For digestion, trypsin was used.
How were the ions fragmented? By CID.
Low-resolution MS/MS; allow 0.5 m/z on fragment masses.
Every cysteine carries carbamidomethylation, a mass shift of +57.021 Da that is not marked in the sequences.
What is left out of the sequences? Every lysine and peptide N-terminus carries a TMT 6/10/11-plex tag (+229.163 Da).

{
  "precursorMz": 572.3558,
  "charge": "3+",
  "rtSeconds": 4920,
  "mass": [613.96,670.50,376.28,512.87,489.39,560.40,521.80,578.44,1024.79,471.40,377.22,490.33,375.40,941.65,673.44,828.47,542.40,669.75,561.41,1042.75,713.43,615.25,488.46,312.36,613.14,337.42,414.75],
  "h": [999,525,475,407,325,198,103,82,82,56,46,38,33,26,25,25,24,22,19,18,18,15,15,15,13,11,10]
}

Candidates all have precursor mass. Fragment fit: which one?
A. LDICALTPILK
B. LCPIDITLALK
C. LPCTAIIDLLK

The answer is B. Number of matched b and y ions: 2 for A, 9 for B and 2 for C.

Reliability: 99%
Explained peaks: b9 2+ 613.96 | b10 2+ 670.50 | y1 376.28 | b7-H2O 2+ 512.87 | y2 489.39 | y3 560.40 | b7 2+ 521.80 | b8 2+ 578.44 | y1 isotope 377.22 | y2 isotope 490.33 | b6 941.65 | y4 673.44 | b5 828.47 | y3-H2O 542.40 | y3 isotope 561.41 | b4 713.43